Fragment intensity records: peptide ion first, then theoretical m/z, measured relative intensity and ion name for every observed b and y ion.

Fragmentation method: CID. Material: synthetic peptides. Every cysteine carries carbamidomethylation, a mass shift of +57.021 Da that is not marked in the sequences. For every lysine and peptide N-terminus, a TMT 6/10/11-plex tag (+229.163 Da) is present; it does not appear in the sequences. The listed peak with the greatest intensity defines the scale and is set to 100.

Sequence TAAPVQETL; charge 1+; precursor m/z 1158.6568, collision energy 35
- 331.218 | 6 b1
- 402.255 | 40 b2
- 473.292 | 100 b3
- 490.251 | 1 y4
- 570.345 | 5 b4
- 669.413 | 51 b5
- 686.372 | 35 y6
- 757.409 | 11 y7
- 797.472 | 26 b6
- 828.446 | 2 y8
- 926.514 | 48 b7
- 1027.562 | 18 b8

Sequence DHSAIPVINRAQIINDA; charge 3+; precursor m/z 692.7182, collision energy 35
- 285.148 | 1 b3^2+
- 319.125 | 8 y3
- 320.666 | 4 b4^2+
- 345.197 | 1 b1
- 377.208 | 11 b5^2+
- 425.735 | 2 b6^2+
- 432.209 | 9 y4
- 475.269 | 5 b7^2+
- 531.811 | 4 b8^2+
- 545.293 | 9 y5
- 588.832 | 3 b9^2+
- 640.325 | 4 b4
- 662.373 | 33 y12^2+
- 666.883 | 15 b10^2+
- 673.352 | 5 y6
- 702.401 | 12 b11^2+
- 718.915 | 2 y13^2+
- 744.389 | 3 y7
- 753.409 | 24 b5
- 754.433 | 8 y14^2+
- 766.431 | 62 b12^2+
- 822.973 | 100 b13^2+
- 850.462 | 1 b6
- 879.515 | 96 b14^2+
- 936.536 | 16 b15^2+
- 994.050 | 1 b16^2+
- 1014.533 | 3 y9
- 1127.617 | 2 y10
- 1323.738 | 3 y12

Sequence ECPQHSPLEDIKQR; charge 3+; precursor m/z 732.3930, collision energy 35
- 303.178 | 2 y2
- 330.721 | 12 y3^2+
- 359.213 | 19 b1
- 387.263 | 100 y4^2+
- 441.210 | 28 b5^2+
- 444.777 | 37 y5^2+
- 484.727 | 42 b6^2+
- 509.298 | 5 y6^2+
- 519.243 | 42 b2
- 533.253 | 5 b7^2+
- 565.840 | 5 y7^2+
- 589.795 | 7 b8^2+
- 614.367 | 81 y8^2+
- 616.296 | 12 b3
- 654.316 | 7 b9^2+
- 657.883 | 60 y9^2+
- 660.435 | 12 y3
- 711.830 | 47 b10^2+
- 744.355 | 65 b4
- 768.372 | 2 b11^2+
- 773.519 | 30 y4
- 790.441 | 5 y11^2+
- 838.968 | 67 y12^2+
- 881.414 | 33 b5
- 888.546 | 21 y5
- 918.983 | 30 y13^2+
- 947.001 | 12 b12^2+
- 968.446 | 30 b6
- 1011.030 | 58 b13^2+
- 1017.589 | 14 y6
- 1130.673 | 5 y7
- 1178.583 | 2 b8
- 1227.726 | 72 y8
- 1307.625 | 19 b9
- 1314.758 | 14 y9
- 1422.652 | 23 b10
- 1451.817 | 2 y10